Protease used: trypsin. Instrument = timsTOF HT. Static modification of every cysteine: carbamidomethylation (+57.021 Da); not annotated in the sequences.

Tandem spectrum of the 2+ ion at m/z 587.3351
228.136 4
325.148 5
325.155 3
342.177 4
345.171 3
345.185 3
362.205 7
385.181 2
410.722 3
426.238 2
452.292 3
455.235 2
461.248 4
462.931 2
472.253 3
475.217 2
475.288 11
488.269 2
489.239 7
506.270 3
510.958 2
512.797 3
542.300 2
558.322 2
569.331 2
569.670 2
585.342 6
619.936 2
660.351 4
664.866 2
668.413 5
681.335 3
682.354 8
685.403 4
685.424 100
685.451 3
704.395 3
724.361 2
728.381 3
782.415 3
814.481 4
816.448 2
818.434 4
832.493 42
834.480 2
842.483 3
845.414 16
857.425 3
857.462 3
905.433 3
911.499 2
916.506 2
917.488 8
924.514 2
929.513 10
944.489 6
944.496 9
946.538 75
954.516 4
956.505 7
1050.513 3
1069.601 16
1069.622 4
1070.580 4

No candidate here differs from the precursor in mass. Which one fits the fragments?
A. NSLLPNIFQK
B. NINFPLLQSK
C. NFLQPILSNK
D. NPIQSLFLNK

Option B: NINFPLLQSK. The b and y ions that match come to 0 for A, 7 for B, 0 for C and 0 for D.

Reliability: 99%
Matched peaks:
- b2, 228.136
- b3-NH3, 325.148
- b3, 342.177
- y3, 362.205
- int(INFP), 472.253
- y4, 475.288
- b6-NH3, 682.354
- y6, 685.424
- y7-H2O, 814.481
- y7, 832.493
- y8-NH3, 929.513
- y8, 946.538